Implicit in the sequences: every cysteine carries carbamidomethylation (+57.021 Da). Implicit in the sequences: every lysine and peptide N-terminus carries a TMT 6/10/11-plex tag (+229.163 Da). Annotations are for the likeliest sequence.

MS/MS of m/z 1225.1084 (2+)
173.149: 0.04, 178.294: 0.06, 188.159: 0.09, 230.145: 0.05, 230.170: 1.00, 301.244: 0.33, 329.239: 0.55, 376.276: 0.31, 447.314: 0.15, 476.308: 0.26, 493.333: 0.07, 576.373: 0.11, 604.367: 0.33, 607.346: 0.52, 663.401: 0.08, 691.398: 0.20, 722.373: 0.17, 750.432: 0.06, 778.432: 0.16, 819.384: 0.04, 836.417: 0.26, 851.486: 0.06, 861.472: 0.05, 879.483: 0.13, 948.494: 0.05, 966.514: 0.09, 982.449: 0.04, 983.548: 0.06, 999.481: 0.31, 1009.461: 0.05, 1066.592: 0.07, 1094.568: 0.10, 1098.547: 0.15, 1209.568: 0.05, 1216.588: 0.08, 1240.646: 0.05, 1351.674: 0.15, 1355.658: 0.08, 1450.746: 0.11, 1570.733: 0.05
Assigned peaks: 230.170 [tag ion] | 329.239 [b_1] | 607.346 [y_3] | 604.367 [b_3] | 301.244 [a_1] | 376.276 [y_1] | 999.481 [y_6] | 476.308 [b_2] | 836.417 [y_5] | 691.398 [b_4] | 722.373 [y_4] | 778.432 [b_5] | 1351.674 [b_10] | 447.314 [y_2] | 1098.547 [y_7] | 879.483 [b_6] | 1450.746 [b_11] | 576.373 [a_3] | 1094.568 [b_8] | 966.514 [b_7] | 663.401 [a_4] | 1216.588 [parent-NH3²⁺] | 1355.658 [y_9] | 851.486 [a_6] | 750.432 [a_5] | 1570.733 [y_11] | 861.472 [b_6-H2O] | 948.494 [b_7-H2O] | 982.449 [y_6-NH3] | 819.384 [y_5-NH3]
Likeliest peptide: VFQSSTSQEQVYNDCAK
Certainty: 0.99
PTMs: only the fixed ones | Share of listed intensity explained: 91% | Backbone bonds with an ion: 15 of 16 | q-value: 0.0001 | Residues whose order the peaks leave open: E9-Q10

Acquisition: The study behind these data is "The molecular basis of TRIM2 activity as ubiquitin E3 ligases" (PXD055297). Species listed for the study: Homo sapiens and Mus musculus. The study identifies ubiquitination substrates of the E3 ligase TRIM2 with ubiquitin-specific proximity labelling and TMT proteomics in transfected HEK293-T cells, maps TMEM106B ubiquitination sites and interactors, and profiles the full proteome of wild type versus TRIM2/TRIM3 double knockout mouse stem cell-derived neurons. Experimental condition: method: TMT isobaric labelling, high pH reversed-phase fractionation, nanoLC-MS/MS DDA; fraction: fraction 11. Proteins were subjected to digestion with trypsin. Fragment ions were generated by HCD.